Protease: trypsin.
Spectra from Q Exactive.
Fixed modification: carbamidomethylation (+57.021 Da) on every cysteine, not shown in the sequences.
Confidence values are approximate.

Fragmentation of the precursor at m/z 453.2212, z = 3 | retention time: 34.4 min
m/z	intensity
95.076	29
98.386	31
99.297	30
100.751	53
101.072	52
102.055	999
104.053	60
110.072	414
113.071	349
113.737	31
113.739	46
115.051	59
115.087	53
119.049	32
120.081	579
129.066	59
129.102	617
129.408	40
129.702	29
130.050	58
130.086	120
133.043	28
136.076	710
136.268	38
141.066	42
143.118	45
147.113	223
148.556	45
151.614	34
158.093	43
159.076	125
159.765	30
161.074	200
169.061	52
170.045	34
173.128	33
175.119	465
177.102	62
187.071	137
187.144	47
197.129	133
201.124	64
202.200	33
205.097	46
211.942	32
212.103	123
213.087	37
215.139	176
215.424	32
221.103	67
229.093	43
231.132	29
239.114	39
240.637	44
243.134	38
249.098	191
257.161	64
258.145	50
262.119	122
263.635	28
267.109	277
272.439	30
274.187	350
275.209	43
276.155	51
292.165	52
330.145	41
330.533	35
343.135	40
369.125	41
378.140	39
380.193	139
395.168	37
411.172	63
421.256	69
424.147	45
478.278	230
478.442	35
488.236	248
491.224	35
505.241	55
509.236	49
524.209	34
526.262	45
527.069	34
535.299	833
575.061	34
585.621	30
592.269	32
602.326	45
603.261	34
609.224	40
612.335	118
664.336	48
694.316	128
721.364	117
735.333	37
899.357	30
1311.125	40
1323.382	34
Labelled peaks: {"immonium Q": 101.072, "immonium E": 102.055, "immonium H": 110.072, "immonium F": 120.081, "y1-17": 158.093, "y1": 175.119, "a2": 215.139, "y4-17^2+": 231.132, "b2": 243.134, "y2-17": 257.161, "internal-GGF": 262.119, "y2": 274.187, "b3": 380.193, "internal-HEQ": 395.168, "y3": 421.256, "y4": 478.278, "b4-18": 491.224, "b4": 509.236, "internal-EHEQ": 524.209, "y5": 535.299, "b11^2+": 592.269, "y6": 664.336, "b6": 694.316, "y7": 721.364}
Interpretation: LEHEQGEGGFVR
Conf.: near certain, 99%
Molecular formula: C58H88N18O20
Intensity explained: 45%
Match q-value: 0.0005
Order not fixed by the main ion series: L1-E2